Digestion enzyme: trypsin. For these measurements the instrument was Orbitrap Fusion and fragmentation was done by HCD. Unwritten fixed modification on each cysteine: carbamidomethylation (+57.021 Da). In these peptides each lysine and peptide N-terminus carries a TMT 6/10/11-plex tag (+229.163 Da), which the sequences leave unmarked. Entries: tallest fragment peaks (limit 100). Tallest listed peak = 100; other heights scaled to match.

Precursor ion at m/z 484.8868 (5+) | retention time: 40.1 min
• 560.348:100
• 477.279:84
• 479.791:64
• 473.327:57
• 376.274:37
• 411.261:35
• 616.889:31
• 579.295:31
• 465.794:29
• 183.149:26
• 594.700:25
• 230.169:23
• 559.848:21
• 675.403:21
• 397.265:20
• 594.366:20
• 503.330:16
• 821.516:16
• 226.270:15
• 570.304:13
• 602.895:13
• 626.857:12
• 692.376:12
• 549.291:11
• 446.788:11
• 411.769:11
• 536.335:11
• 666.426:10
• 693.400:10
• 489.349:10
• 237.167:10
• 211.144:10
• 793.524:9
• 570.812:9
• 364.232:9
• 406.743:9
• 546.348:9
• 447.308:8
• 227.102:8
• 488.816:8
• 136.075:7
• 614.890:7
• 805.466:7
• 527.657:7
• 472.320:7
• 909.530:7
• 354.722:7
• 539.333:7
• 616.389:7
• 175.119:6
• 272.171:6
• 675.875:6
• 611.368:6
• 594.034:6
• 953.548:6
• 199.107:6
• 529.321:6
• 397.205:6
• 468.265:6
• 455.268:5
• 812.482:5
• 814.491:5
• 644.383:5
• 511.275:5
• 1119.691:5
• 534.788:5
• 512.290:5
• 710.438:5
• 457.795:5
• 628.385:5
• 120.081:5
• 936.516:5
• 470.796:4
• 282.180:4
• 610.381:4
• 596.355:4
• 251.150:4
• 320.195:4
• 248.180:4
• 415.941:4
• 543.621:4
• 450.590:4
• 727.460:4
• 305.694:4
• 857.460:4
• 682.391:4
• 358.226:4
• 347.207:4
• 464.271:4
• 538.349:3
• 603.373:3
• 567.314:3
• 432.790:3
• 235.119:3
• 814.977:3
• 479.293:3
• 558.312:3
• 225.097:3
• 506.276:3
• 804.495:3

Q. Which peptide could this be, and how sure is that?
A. RQPPLHLPLADPEVVTRPR, probability 0.99

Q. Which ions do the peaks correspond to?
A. y(8)(2+) at 477.279, b(6)(2+) at 479.791, b(5)(2+) at 411.261, tag ion at 230.169, b(5) at 821.516, y(10)(2+) at 570.304, y(11)(2+) at 626.857, b(7)(2+) at 536.335, a(5) at 793.524, y(6)(2+) at 364.232, b(4)(2+) at 354.722, y(1) at 175.119, y(2) at 272.171, y(5)-NH3 at 611.368, y(8) at 953.548, y(4) at 529.321, int(PLAD) at 397.205, y(9)(2+) at 534.788, y(4)-NH3 at 512.290, y(6)-NH3 at 710.438, y(5) at 628.385, y(8)-NH3 at 936.516, int(PLA) at 282.180, y(5)-H2O at 610.381, b(6)(3+) at 320.195, y(12)(3+) at 450.590, y(6) at 727.460, y(5)-H2O(2+) at 305.694, b(5)-NH3 at 804.495

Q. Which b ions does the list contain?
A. b4, b5, b6 and b7.

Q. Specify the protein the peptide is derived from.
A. Rho GTPase-activating protein SYDE1 (SYDE1, Q6ZW31), residues 620 to 638.